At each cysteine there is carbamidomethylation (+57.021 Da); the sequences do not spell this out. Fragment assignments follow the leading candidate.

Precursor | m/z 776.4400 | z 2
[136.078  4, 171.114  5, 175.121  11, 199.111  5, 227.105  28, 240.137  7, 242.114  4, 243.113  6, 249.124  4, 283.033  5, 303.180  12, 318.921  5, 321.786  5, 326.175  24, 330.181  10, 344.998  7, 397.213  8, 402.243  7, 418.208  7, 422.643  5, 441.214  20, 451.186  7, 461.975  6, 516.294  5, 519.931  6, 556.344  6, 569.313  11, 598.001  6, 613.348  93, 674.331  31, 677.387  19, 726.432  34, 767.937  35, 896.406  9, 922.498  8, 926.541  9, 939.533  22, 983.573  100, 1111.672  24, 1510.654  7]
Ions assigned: 175.121 is y1+ +R; 402.243 is y3+ +NI; 516.294 is y4+ +N; 613.348 is y5+ +P; 726.432 is y6+ +I; 926.541 is y8+ +SI; 983.573 is y9+ +G; 1111.672 is y10+ +K; 556.344 is y10++; 677.387 is y12++ +NQ; 199.111 is b2+ +PT; 441.214 is b4+ +NQ; 569.313 is b5+ +K; 939.533 is b9+; 922.498 is b9-NH3+; 171.114 is a2+; 767.937 is precursor-NH3++; 243.113 is NQ internal
Likeliest peptide: PTNQKGSIIPNNIR
Match confidence: firm
Mods: none | Monoisotopic mass: 1550.8529 Da | Share of listed intensity explained: 67% | Protein match: Ciliary microtubule inner protein 4 (CIMIP4, O43247) | Protein positions: 134-147 | Protein's organism: Homo sapiens | Observed mass: 1550.865 Da

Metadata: Biological source: Homo sapiens. The data were collected using HCD fragmentation.